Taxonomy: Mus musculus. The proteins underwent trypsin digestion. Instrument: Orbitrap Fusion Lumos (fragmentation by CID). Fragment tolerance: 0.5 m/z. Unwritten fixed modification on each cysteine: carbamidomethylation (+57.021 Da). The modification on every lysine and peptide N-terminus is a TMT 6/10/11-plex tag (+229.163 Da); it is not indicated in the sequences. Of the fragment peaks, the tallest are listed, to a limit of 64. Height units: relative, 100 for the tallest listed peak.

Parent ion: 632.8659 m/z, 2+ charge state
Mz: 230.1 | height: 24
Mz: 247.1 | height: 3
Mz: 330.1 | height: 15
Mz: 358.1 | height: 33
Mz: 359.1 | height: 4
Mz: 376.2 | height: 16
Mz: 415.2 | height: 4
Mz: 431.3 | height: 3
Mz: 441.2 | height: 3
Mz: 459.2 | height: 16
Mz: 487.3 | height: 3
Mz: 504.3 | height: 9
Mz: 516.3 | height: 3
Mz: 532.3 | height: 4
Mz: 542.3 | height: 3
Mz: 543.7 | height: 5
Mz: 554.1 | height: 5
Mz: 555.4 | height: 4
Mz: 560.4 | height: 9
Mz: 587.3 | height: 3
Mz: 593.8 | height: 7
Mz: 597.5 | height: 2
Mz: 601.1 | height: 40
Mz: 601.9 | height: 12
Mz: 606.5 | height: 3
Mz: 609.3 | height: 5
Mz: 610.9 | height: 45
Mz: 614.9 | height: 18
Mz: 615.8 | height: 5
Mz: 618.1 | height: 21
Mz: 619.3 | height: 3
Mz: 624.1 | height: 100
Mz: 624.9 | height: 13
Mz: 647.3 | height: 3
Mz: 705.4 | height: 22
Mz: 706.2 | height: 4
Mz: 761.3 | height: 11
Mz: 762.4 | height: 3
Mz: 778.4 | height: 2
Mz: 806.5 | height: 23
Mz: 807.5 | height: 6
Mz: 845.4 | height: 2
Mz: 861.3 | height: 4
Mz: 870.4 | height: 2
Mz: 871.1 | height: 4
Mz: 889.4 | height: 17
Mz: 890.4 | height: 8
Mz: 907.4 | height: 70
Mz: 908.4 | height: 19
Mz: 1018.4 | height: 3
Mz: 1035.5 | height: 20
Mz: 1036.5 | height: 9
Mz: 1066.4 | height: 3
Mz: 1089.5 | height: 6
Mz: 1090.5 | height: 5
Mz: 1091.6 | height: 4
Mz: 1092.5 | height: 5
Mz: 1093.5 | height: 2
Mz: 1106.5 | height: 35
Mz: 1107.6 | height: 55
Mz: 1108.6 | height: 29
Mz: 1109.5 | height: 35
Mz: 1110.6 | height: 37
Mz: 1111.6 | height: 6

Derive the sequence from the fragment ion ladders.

Neutral precursor mass: 1263.717 Da, from m/z 632.8659 at charge 2+.

y-ion series, C-terminus onward, starting at 19.018 (water plus a proton):
y1 376.2: +357.2 = K(+229.16)
y2 504.3: +128.1 = Q
y4 705.4: +201.1 = possibly N + S (order not shown)
y5 806.5: +101.1 = T
y6 907.4: +100.9 = T
MH+ - last y ion: 357.3 = Q with the terminal +229.16

Start at 1.007 (a proton) and follow the b series from the N-terminus:
b1 358.1: +357.1 = Q with the terminal +229.16
b2 459.2: +101.1 = T
b3 560.4: +101.2 = T
b4 647.3: +86.9 = S
b5 761.3: +114.0 = N
b6 889.4: +128.1 = Q
From the last b ion to the whole peptide (MH+ - H2O): 357.3 = K(+229.16)

The peptide matched here is QTTSNQK; its mass is calculated as 1263.719 Da.

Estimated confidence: 0.99
Explained peaks: [(376.2, "y1"), (504.3, "y2"), (705.4, "y4"), (806.5, "y5"), (907.4, "y6"), (358.1, "b1"), (459.2, "b2"), (560.4, "b3"), (647.3, "b4"), (761.3, "b5"), (889.4, "b6"), (487.3, "y2-NH3"), (441.2, "b2-H2O"), (542.3, "b3-H2O"), (330.1, "a1"), (431.3, "a2"), (532.3, "a3"), (619.3, "a4"), (624.1, "precursor-H2O 2+"), (706.2, "y4 M+1"), (762.4, "b5 M+1"), (807.5, "y5 M+1"), (908.4, "y6 M+1")]